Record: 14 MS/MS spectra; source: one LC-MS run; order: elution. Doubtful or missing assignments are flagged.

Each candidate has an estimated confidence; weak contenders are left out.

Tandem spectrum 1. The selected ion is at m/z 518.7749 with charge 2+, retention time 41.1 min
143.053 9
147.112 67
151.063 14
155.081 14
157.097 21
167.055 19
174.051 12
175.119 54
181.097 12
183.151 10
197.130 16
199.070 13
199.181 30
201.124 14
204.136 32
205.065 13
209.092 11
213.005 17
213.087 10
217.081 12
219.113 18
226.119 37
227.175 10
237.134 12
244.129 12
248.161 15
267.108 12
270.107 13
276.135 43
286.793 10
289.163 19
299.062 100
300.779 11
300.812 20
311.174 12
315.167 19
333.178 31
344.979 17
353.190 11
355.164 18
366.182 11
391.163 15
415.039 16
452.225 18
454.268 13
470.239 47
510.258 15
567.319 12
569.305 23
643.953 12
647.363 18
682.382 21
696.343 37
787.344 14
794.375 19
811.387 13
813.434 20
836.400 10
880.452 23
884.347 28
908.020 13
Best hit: GVSE[Dehydrated]IVHEGK (likely, 80%); else GVS[Dehydrated]EIVHEGK (long shot, 10%)
Assignments, assuming the first:
y1 147.112
y2 204.136
y3 333.178
y4 470.239
y5 569.305
y6 682.382
y8 880.452
b2 157.097
b3 244.129
b4 355.164
b6 567.319
y3-H2O 315.167
y4-H2O 452.225
b3-H2O 226.119
prec-NH3^2 510.258

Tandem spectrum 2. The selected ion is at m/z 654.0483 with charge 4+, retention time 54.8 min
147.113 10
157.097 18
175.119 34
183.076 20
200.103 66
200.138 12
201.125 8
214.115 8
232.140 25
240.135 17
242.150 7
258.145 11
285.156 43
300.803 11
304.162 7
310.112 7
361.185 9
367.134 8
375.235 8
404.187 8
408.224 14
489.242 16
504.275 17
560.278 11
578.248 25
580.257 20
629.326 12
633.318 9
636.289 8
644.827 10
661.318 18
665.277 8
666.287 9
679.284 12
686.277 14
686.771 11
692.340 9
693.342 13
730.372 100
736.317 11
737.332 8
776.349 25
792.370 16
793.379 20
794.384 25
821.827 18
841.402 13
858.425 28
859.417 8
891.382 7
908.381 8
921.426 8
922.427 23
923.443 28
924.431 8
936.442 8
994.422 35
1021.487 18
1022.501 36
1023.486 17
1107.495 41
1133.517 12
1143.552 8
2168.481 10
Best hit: DNHHQGSHSDGAQVN[Deamidated]GIQPEEISR (very likely, 85%); else none of these (long shot, 15%)
Assignments:
y1 175.119
y3 375.235
y4 504.275
y5 633.318
y6 730.372
y7 858.425
y10 1143.552
y19^3 661.318
b3 367.134
b13^2 686.277
b16^2 821.827
y7-NH3 841.402

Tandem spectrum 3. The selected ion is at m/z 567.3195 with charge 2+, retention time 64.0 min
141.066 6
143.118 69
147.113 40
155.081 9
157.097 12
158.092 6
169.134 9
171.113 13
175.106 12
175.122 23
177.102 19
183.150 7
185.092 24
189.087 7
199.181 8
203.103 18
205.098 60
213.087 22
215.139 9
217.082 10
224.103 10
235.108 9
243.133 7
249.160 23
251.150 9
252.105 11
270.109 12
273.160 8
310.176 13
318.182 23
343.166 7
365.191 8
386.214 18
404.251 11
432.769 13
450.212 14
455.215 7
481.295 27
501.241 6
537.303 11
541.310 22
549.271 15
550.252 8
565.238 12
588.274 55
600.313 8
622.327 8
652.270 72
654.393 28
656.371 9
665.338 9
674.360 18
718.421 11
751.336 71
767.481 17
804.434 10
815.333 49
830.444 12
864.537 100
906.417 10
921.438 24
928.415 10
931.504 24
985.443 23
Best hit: N[Deamidated]GPPIIHSGIK (near certain, 98%)
Assignments:
y1 147.113
y4 404.251
y5 541.310
y6 654.393
y7 767.481
y8 864.537
y8^2 432.769
y9^2 481.295
b3 270.109

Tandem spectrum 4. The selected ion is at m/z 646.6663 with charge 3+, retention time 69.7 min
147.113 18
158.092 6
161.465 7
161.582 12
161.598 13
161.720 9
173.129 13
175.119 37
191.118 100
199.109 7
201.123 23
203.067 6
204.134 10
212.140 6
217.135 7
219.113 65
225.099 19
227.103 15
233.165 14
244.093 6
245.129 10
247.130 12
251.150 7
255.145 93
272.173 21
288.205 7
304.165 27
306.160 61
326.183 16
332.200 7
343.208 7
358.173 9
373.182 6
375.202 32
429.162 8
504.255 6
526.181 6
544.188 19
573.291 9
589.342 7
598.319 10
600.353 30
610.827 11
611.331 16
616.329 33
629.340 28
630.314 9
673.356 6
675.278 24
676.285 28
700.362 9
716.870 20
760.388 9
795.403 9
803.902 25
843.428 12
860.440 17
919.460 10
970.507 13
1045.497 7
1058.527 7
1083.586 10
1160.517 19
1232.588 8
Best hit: AFLSSPDHLNRPIN[Deamidated]GNGK (very likely, 95%)
Assignments:
y1 147.113
y2 204.134
y4 375.202
y7 700.362
y9 970.507
y10 1083.586
y11^2 610.827
y13^2 716.870
y14^2 760.388
y15^2 803.902
y16^2 860.440
b2 219.113
b3 332.200
y4-NH3 358.173
a2 191.118

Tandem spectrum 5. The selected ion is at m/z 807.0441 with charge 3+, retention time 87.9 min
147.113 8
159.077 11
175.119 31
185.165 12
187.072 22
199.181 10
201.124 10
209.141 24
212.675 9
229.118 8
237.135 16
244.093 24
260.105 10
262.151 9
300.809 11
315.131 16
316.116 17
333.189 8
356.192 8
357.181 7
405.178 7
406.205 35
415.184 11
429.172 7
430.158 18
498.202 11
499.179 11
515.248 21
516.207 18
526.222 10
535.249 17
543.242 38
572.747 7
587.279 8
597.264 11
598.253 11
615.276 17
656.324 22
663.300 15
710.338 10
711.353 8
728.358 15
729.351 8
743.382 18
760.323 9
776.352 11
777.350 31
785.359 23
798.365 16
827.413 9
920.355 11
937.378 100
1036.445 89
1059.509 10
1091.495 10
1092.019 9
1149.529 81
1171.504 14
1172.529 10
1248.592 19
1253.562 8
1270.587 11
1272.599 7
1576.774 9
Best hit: GEQDLISN[Deamidated]GQQVLVC[Carbamidomethyl]NQEGSSR (very likely, 90%)
Assignments:
y1 175.119
y2 262.151
y4 406.205
y5 535.249
y6 663.300
y7 777.350
y8 937.378
y9 1036.445
y10 1149.529
y11 1248.592
b2 187.072
b3 315.131
b4 430.158
b5 543.242
b6 656.324
b11 1171.504
b12 1270.587
y7-NH3 760.323
y8-NH3 920.355
y21-H2O^2 1172.529
b5-NH3 526.222
b12-NH3 1253.562
a2 159.077
a5 515.248
int IS 201.124
int DL 229.118
int QD 244.093
int VC[Carbamidomethyl] 260.105
int QQV 356.192
int N[Deamidated]GQQ 429.172

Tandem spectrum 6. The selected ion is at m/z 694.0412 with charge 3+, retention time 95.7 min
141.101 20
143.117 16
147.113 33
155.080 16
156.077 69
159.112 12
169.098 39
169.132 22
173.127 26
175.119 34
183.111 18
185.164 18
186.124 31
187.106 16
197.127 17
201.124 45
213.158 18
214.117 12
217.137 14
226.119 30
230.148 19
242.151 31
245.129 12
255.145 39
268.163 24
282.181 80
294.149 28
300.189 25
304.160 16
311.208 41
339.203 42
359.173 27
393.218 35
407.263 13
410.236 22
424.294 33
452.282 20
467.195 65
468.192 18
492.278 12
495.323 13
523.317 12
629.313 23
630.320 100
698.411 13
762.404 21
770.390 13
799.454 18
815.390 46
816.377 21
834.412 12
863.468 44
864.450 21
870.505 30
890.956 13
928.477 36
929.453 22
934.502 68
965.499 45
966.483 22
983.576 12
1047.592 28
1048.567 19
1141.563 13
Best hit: LSVLQMDVTKPEQIKDVH (very likely, 90%)
Assignments:
y1 156.077
y2 255.145
y8 965.499
y13^2 770.390
y14^2 834.412
y15^2 890.956
b2 201.124
b3 300.189
b2-H2O 183.111
b3-H2O 282.181
b5-H2O 523.317
a2 173.127

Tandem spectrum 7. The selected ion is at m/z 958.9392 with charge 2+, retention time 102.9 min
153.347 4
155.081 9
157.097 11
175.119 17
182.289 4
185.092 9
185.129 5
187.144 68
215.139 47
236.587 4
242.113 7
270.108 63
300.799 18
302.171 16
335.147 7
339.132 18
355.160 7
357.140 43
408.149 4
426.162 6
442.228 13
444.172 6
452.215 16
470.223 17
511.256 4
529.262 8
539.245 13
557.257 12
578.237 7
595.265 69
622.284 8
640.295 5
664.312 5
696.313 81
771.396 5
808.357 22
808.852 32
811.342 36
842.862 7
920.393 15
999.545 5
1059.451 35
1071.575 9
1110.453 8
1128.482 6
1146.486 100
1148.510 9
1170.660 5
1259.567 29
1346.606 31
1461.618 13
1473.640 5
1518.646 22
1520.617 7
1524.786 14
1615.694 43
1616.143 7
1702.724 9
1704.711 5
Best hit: TLSPGDSLSTFDTPYC[Carbamidomethyl]R (likely, 75%); else none of these (long shot, 25%)
Assignments:
y1 175.119
y2 335.147
y4 595.265
y5 696.313
y6 811.342
y8 1059.451
y9 1146.486
y10 1259.567
y11 1346.606
y12 1461.618
y13 1518.646
y14 1615.694
y14^2 808.357
y15 1702.724
b2 215.139
b3 302.171
b8 771.396
y4-NH3 578.237
y9-H2O 1128.482
y15-H2O^2 842.862
b7-H2O 640.295
a2 187.144
int PG 155.081
int SP-CO 157.097
int SP 185.092
int SPG 242.113
int PGD 270.108
int SPGD 357.140
int PGDSL 470.223
int PGDSLS 557.257
y14^2 M+1 808.852

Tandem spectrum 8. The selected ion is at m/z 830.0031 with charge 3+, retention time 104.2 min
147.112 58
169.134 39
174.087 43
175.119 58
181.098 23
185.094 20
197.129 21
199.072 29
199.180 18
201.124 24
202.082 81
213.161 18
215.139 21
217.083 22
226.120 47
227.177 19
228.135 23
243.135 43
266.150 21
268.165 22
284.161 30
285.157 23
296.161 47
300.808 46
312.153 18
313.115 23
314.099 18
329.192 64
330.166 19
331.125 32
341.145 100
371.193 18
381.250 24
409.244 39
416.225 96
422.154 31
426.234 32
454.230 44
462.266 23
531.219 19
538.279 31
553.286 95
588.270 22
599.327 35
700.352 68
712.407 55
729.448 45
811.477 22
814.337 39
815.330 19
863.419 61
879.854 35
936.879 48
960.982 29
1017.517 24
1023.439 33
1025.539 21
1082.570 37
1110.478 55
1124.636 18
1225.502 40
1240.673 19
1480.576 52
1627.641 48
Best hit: NSEDGLNMFD[Dehydrated]GTDSC[Carbamidomethyl]YFHSGPR (toss-up, 55%); else NSEDGLNMFDGT[Dehydrated]DSC[Carbamidomethyl]YFHSGPR (long shot, 25%); else NSEDGLNMFDGTD[Dehydrated]SC[Carbamidomethyl]YFHSGPR (long shot, 5%)
Assignments, assuming the first:
y1 175.119
y3 329.192
y4 416.225
y5 553.286
y6 700.352
y7 863.419
y8 1023.439
y9 1110.478
y10 1225.502
y13 1480.576
y14 1627.641
y14^2 814.337
y15^2 879.854
y16^2 936.879
b2 202.082
b3 331.125
b3-H2O 313.115
b3-NH3 314.099
a2 174.087
int SE-H2O 199.072
int SE 217.083
int LN 228.135
int GLN 285.157

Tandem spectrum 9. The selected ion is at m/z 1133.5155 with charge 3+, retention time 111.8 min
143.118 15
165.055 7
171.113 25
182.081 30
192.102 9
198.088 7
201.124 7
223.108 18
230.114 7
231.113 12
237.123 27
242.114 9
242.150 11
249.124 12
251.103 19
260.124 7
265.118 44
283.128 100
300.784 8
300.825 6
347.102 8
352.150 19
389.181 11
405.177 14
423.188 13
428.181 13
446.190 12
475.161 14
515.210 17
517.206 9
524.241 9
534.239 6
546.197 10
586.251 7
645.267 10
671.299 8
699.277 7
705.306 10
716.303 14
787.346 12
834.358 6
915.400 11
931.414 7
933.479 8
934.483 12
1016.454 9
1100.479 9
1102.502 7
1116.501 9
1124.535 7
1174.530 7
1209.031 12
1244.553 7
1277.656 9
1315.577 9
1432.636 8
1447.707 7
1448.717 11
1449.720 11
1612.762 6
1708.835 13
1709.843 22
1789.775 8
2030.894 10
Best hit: AVAN[Deamidated]C[Carbamidomethyl]QAAQGQYVHTGSSGAASTQSLFTASYTY (very likely, 90%)
Assignments:
y1 182.081
y2 283.128
y3 446.190
y6 705.306
b2 171.113
b3 242.150
b5 517.206
b6 645.267
b7 716.303
b8 787.346
b9 915.400
b11 1100.479
b21 2030.894
y2-H2O 265.118
y3-H2O 428.181
y4-H2O 515.210
y5-H2O 586.251
b7-NH3 699.277
b25-NH3^2 1209.031
a2 143.118
int SL 201.124
int SY-CO 223.108
int TQ 230.114
int FT-H2O 231.113
int AST-H2O 242.114
int FT 249.124
int SY 251.103
int AST 260.124
int AN[Deamidated]C[Carbamidomethyl] 347.102
int SYT 352.150
int TASY 423.188
int AN[Deamidated]C[Carbamidomethyl]Q 475.161

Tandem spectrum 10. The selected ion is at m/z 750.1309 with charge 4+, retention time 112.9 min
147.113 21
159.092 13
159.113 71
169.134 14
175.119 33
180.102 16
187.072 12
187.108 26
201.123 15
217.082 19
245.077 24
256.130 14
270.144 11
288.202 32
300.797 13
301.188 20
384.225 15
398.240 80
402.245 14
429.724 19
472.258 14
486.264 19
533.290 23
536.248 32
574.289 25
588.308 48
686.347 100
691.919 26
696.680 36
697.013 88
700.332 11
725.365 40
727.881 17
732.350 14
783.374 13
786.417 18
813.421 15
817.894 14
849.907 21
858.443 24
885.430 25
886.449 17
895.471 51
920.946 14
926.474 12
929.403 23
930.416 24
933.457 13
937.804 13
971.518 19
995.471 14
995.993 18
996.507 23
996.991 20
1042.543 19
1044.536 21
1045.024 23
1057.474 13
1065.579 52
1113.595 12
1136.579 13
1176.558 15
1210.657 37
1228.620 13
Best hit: unidentified

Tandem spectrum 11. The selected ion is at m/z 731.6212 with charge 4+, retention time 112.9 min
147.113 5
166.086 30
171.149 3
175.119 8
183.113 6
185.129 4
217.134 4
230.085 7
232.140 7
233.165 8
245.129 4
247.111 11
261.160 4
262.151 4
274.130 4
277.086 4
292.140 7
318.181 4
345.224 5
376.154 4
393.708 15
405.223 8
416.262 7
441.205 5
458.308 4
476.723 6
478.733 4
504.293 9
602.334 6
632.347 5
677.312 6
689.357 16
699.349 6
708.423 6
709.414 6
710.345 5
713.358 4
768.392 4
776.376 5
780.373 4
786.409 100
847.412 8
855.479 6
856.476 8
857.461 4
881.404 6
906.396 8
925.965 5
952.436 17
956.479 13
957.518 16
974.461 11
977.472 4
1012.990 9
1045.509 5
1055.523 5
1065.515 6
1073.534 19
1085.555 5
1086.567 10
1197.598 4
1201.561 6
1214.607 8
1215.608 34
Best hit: GPHLVQSD[Dehydrated]GTVPFWAHAGNAIPSADQIR (long shot, 20%); else GPHLVQSDGT[Dehydrated]VPFWAHAGNAIPSADQIR (long shot, 10%); else GPHLVQS[Dehydrated]DGTVPFWAHAGNAIPSADQIR (long shot, 5%); else none of these (likely, 65%)
Assignments, assuming the first:
y1 175.119
y3 416.262
y6 689.357
y7 786.409
y7^2 393.708
y17^2 925.965
b3 292.140
b4 405.223
b5 504.293
b6 632.347
b10 974.461
b11 1073.534
b19^2 977.472
b20^2 1012.990
b21^3 713.358
y7-H2O 768.392
b3-H2O 274.130
b10-H2O^2 478.733
b11-H2O 1055.523
b16-H2O^2 847.412
int AI 185.129
int PF-CO 217.134
int PF 245.129

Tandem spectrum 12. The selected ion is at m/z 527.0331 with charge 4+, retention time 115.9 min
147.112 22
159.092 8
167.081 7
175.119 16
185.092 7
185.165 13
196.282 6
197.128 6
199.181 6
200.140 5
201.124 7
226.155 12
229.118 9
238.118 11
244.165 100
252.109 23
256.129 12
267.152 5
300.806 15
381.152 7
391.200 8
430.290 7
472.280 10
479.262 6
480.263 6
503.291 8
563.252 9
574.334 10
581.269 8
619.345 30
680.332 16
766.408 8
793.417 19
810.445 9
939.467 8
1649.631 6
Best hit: GH[Carbamidomethyl]EVTVLKPSAYFFLDPK (toss-up, 40%); else [Carbamidomethyl]-GHEVTVLKPSAYFFLDPK (long shot, 35%); else none of these (long shot, 25%)
Assignments, assuming the first:
y1 147.112
y2 244.165
y4 472.280
y5 619.345
y6 766.408
b2 252.109
b3 381.152
b5 581.269
b6 680.332
b7 793.417
y2-H2O 226.155
b5-H2O 563.252
int PS-H2O 167.081
int PS 185.092
int VT 201.124
int EV 229.118
int PSA-H2O 238.118
int PSA 256.129

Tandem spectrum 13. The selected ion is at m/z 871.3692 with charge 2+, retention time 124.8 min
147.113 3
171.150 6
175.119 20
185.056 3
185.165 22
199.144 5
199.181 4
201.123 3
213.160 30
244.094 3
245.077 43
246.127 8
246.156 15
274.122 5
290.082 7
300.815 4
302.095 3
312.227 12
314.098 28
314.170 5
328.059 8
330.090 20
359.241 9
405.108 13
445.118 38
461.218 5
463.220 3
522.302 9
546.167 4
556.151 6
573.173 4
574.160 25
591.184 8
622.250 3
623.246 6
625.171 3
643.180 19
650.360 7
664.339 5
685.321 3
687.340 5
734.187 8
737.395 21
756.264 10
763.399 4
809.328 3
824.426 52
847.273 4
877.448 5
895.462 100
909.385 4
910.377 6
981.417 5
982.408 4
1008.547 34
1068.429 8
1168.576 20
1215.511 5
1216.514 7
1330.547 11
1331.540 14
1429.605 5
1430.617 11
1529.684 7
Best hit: C[Pyro-carbamidomethyl]WDEC[Carbamidomethyl]IASSQYLAR (likely, 75%); else none of these (long shot, 25%)
Assignments:
y1 175.119
y2 246.156
y3 359.241
y4 522.302
y5 650.360
y6 737.395
y7 824.426
y8 895.462
y9 1008.547
y10 1168.576
b2 330.090
b3 445.118
b4 574.160
b5 734.187
b6 847.273
y8-H2O 877.448
b4-H2O 556.151
a2 302.095
a4 546.167
int DE 245.077
int C[Carbamidomethyl]I-CO 246.127
int C[Carbamidomethyl]I 274.122
int EC[Carbamidomethyl] 290.082
int DEC[Carbamidomethyl] 405.108
int WDEC[Carbamidomethyl] 591.184

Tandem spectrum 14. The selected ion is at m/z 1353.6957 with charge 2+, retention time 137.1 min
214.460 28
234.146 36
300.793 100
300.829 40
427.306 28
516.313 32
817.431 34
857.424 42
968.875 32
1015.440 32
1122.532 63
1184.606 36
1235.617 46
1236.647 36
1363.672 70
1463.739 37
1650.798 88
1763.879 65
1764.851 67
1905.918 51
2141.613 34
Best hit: SVVNGGIDTVLGMVQLMSSGVENAISK with an M+1 precursor (likely, 70%); else SVVN[Deamidated]GGIDTVLGMVQLMSSGVENAISK (long shot, 20%)
Assignments, assuming the first:
y8 817.431
y11 1122.532
y12 1235.617
y13 1363.672
y16 1650.798
y17 1763.879

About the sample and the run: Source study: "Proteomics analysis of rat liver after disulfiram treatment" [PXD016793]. The sample is from Rattus norvegicus. Conditions of this sample: strain: Sprague-Dawley; material: liver; treatment: none (standard diet alone); dose: 0 mg/kg body weight; medium: standard diet; time: 12 weeks. Digestion protease: trypsin. Peptides were fragmented with HCD and the spectra were recorded on Q Exactive.